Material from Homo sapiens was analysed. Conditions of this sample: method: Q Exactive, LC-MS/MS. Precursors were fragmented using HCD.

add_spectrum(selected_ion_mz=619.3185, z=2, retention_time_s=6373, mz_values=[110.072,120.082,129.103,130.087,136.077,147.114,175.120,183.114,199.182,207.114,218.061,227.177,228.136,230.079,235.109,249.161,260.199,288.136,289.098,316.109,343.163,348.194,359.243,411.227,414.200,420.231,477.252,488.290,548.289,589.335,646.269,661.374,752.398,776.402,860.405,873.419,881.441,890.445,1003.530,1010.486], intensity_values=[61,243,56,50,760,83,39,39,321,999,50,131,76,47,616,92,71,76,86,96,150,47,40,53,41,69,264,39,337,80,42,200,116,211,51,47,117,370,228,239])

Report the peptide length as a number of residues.
11 residues long.

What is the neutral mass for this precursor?
1236.622 Da, which is the difference m/z − 1.00728 multiplied by 2.

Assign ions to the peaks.
y1 +K = 147.114 | y2 +I = 260.199 | y3 +C[Carbamidomethyl] = 420.231 | y4 +G = 477.252 | y5 +A = 548.289 | y6 +L = 661.374 | y7 +D = 776.402 | y8 +N = 890.445 | y9 +L = 1003.530 | b2 +AY = 235.109 | b3 +L = 348.194 | y1-H2O = 129.103 | y1-NH3 = 130.087 | y8-NH3 = 873.419 | a2 = 207.114 | int(GC[Carbamidomethyl]) = 218.061 | int(LN) = 228.136 | int(ND) = 230.079 | int(AGC[Carbamidomethyl]) = 289.098 | int(LND) = 343.163 | int(NDLA) = 414.200 | imm. Y = 136.077

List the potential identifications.
  AYLNDLAGC[Carbamidomethyl]IK	0.99

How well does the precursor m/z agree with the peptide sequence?
The error is +4.2 ppm relative to the theoretical m/z of 619.3159.

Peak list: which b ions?
b2 and b3.

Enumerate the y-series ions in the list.
y1, y2, y3, y4, y5, y6, y7, y8 and y9.

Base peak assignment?
The peak at m/z 207.114 is assigned to a2, which represents the first 2 residues (AY), charge 1+, minus CO.